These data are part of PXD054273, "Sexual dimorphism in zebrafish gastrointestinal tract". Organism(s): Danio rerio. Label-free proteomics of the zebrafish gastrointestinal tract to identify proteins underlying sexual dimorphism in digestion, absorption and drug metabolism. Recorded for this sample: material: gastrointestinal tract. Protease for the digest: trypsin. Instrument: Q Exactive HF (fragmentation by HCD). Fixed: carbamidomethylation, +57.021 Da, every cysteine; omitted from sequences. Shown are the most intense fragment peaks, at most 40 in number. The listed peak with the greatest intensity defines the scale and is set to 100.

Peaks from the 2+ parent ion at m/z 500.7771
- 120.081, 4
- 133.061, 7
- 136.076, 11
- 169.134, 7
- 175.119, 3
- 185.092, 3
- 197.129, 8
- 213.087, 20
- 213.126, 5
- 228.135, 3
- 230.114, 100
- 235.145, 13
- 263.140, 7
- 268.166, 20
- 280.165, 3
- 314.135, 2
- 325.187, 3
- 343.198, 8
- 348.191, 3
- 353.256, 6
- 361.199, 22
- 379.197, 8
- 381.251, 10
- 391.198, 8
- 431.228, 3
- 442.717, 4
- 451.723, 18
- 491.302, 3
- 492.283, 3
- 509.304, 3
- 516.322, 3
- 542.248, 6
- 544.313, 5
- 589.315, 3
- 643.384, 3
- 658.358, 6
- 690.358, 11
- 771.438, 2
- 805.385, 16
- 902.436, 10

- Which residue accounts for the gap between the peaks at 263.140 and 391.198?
  The gap is 128.058, which matches glutamine (Q), residue mass 128.059.

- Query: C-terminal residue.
  Asparagine (N)

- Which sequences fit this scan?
  YVQPVALPN
Confidence: almost certain, 99%

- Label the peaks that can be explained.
  230.11 y2, 213.09 y2-NH3, 268.17 internal PVA, 235.15 a2, 136.08 imm Y, 381.25 internal PVAL, 391.20 b3, 343.20 y3, 197.13 internal PV, 169.13 internal PV-CO, 133.06 y1, 263.14 b2, 658.36 b6, 325.19 y3-H2O, 228.14 internal VQ, 771.44 b7

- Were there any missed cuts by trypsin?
  None.

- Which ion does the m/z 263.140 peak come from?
  The peak at m/z 263.140 comes from b2, that is, the first 2 residues (YV), charge 1+.

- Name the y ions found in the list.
  y1, y2 and y3.

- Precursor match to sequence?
  Calculated m/z: 500.7767; error: +0.7 ppm.